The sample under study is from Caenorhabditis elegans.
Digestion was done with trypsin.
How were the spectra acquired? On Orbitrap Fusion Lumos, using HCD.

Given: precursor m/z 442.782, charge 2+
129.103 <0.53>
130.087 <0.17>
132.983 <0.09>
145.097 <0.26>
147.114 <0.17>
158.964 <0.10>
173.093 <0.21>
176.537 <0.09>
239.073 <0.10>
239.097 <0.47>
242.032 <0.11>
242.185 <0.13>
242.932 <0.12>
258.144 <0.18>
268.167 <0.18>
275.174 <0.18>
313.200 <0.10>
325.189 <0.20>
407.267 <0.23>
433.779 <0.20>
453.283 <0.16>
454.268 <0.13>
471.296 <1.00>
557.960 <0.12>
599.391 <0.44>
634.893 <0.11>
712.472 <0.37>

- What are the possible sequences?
  ATLKPVQK
Est. probability: 0.99

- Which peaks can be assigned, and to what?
  129.10 [y1-H2O], 130.09 [y1-NH3], 145.10 [a2], 147.11 [y1], 173.09 [b2], 258.14 [y2-NH3], 268.17 [b3-H2O], 275.17 [y2], 325.19 [int(PVQ)], 407.27 [y7(2+)], 433.78 [precursor-H2O(2+)], 453.28 [y4-H2O], 454.27 [y4-NH3], 471.30 [y4], 599.39 [y5], 712.47 [y6]